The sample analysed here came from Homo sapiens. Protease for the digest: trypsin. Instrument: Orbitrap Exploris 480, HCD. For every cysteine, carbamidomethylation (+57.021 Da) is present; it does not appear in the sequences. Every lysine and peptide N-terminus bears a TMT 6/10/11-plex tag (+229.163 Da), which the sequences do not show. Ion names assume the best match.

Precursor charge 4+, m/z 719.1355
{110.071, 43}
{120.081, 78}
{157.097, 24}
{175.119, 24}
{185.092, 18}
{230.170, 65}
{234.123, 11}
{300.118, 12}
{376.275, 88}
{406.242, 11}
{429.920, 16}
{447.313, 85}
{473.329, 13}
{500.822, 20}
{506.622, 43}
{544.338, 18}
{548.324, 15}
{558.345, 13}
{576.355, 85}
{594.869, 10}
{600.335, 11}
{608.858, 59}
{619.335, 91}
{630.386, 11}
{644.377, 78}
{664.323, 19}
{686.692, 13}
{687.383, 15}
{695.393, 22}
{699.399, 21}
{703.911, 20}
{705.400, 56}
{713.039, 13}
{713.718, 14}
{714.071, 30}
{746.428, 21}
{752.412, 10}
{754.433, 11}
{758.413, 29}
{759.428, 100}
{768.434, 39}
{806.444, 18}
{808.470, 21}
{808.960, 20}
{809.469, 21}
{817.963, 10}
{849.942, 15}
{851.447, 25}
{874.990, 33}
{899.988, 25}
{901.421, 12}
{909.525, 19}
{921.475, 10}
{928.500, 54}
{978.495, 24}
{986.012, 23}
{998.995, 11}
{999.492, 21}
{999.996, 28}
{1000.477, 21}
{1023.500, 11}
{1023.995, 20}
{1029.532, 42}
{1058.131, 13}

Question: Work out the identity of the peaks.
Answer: 376.275 is y1 +K, 447.313 is y2 +A, 576.355 is y3 +E, 705.400 is y4 +E, 806.444 is y5 +T, 921.475 is y6 +D, 978.495 is y7 +G, 500.822 is b4++, 544.338 is b5++ +S, 608.858 is b6++ +E, 406.242 is b6+++, 644.377 is b7++ +A, 429.920 is b7+++, 768.434 is b9++ +FT, 817.963 is b10++ +V, 874.990 is b11++ +N, 558.345 is y3-H2O, 687.383 is y4-H2O, 759.428 is b9-H2O++, 808.960 is b10-H2O++, 110.071 is immonium H, 120.081 is immonium F, 230.170 is tag ion

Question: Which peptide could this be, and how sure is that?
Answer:
1. KLYHSEAFTVNFGDTEEAK (secure)

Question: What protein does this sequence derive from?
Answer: Alpha-1-antitrypsin (SERPINA1, P01009), residues 160 to 178.

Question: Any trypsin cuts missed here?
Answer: 1; cleavage was missed after K1.

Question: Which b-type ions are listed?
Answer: b4, b5, b6, b7, b9, b10 and b11.

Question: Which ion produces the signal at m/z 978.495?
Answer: At m/z 978.495: y7, corresponding to the last 7 residues (GDTEEAK), charge 1+.